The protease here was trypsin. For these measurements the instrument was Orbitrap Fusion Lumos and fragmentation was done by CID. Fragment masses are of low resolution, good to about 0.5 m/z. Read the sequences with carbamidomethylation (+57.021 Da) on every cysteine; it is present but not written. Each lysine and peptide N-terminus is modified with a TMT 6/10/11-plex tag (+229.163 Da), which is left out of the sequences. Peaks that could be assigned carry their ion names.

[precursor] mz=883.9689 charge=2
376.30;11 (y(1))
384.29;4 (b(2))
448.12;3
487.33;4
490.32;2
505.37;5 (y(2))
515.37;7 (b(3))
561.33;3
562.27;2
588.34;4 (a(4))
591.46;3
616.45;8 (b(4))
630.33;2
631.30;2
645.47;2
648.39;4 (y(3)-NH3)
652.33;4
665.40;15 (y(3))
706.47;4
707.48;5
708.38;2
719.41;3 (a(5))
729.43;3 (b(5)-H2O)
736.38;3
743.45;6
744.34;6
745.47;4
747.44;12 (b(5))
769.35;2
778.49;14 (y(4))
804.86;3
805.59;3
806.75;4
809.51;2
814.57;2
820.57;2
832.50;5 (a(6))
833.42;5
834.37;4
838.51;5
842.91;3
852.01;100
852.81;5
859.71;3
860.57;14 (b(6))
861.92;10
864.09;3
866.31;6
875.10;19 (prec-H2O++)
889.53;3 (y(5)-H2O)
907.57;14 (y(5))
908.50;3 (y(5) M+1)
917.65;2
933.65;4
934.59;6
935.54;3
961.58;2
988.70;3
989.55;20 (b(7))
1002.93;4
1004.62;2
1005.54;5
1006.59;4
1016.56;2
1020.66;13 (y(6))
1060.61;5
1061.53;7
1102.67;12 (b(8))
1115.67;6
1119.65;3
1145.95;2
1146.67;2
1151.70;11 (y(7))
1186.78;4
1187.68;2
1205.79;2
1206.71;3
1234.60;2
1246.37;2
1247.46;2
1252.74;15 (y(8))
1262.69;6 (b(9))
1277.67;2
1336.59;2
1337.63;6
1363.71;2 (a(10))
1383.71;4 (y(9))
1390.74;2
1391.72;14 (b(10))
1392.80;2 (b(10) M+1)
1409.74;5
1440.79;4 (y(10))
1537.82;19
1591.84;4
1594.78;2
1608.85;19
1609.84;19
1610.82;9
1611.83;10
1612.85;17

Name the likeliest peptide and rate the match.
PGMTMIEICEK [secure]

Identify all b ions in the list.
b2, b3, b4, b5, b6, b7, b8, b9 and b10.